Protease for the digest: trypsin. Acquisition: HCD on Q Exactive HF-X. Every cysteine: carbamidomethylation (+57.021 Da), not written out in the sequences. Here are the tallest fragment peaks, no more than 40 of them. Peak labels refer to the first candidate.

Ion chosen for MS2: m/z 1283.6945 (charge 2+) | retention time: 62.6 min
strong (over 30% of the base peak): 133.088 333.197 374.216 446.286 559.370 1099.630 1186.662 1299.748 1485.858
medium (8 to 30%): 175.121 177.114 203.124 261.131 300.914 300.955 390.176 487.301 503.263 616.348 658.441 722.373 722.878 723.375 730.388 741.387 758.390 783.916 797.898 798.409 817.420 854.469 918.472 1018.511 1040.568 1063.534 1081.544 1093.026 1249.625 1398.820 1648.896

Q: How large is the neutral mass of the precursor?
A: The m/z less the proton mass (1.00728), all multiplied by 2, is 2565.374 Da.

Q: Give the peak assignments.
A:
m/z 333.197: y2 +WK
m/z 446.286: y3 +L
m/z 559.370: y4 +I
m/z 658.441: y5 +V
m/z 1099.630: y10
m/z 1186.662: y11 +S
m/z 1299.748: y12 +I
m/z 1398.820: y13 +V
m/z 1485.858: y14 +S
m/z 1648.896: y15 +Y
m/z 374.216: b3 +ILM(ox)
m/z 487.301: b4 +L
m/z 616.348: b5 +E
m/z 730.388: b6 +N
m/z 817.420: b7 +S
m/z 918.472: b8 +T
m/z 1081.544: b9 +Y
m/z 854.469: b8-CH4SO
m/z 1063.534: b9-H2O
m/z 1249.625: b11-H2O
m/z 261.131: int. LM(ox)
m/z 390.176: int. M(ox)LE
m/z 503.263: int. LM(ox)LE

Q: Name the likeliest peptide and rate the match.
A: ILM(ox)LENSTYSVISPESGAVILWK - 99%

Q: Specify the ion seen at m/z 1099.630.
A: That peak, m/z 1099.630, is y10: the last 10 residues (PESGAVILWK), charge 1+.

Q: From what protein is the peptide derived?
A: Acetyl-coenzyme A carboxylase carboxyl transferase subunit alpha (accA, A0A1D2LE85, Brochothrix thermosphacta), residues 213 to 235.

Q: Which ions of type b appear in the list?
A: b3, b4, b5, b6, b7, b8 and b9.

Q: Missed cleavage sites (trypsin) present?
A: No.